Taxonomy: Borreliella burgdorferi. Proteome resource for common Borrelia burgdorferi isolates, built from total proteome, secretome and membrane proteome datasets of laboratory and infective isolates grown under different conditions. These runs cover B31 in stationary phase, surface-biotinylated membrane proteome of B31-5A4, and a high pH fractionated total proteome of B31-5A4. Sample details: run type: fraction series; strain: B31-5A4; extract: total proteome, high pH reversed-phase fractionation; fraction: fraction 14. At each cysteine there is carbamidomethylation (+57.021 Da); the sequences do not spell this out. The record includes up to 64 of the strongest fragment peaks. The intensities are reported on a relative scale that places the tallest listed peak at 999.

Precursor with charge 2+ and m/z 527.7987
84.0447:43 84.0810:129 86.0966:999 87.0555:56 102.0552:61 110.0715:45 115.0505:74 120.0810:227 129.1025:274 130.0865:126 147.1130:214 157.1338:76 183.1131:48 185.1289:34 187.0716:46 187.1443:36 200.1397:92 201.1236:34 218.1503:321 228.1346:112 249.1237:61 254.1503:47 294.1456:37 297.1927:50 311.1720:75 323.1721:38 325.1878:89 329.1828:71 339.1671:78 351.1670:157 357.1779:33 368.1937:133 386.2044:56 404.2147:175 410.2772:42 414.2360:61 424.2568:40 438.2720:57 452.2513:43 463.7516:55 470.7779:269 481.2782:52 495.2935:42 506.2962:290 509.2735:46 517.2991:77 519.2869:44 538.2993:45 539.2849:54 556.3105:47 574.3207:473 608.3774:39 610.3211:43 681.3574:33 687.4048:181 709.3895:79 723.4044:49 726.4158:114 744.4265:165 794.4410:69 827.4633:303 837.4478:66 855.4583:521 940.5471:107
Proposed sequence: LNPGGVIN[Deamidated]AAK [0.40]; LPNGGVIN[Deamidated]AAK [0.30]
The order of two neighbouring residues is in doubt.
Observed mass: 1053.583 Da
Ion assignments (top candidate):
84.0447 43 unknown
84.0810 129 immonium K-NH3
86.0966 999 immonium L/I
87.0555 56 immonium N
102.0552 61 unknown
110.0715 45 unknown
115.0505 74 unknown
120.0810 227 unknown
129.1025 274 y1-H2O
130.0865 126 y1-NH3
147.1130 214 y1
157.1338 76 unknown
183.1131 48 unknown
185.1289 34 unknown
187.0716 46 unknown
187.1443 36 unknown
200.1397 92 a2
201.1236 34 y2-NH3
218.1503 321 y2
228.1346 112 b2
249.1237 61 unknown
254.1503 47 unknown
294.1456 37 unknown
297.1927 50 a3
311.1720 75 internal-PGGV
323.1721 38 unknown
325.1878 89 b3
329.1828 71 unknown
339.1671 78 unknown
351.1670 157 unknown
357.1779 33 unknown
368.1937 133 unknown
386.2044 56 y4-H2O
404.2147 175 y4
410.2772 42 unknown
414.2360 61 y9 2+
424.2568 40 internal-PGGVI
438.2720 57 unknown
452.2513 43 unknown
463.7516 55 unknown
470.7779 269 unknown
481.2782 52 unknown
495.2935 42 unknown
506.2962 290 unknown
509.2735 46 unknown
517.2991 77 y5
519.2869 44 prec-NH3 2+
538.2993 45 b6
539.2849 54 internal-PGGVIN[Deamidated]
556.3105 47 unknown
574.3207 473 unknown
608.3774 39 unknown
610.3211 43 unknown
681.3574 33 unknown
687.4048 181 unknown
709.3895 79 unknown
723.4044 49 unknown
726.4158 114 unknown
744.4265 165 unknown
794.4410 69 unknown
827.4633 303 y9
837.4478 66 b9
855.4583 521 unknown
940.5471 107 unknown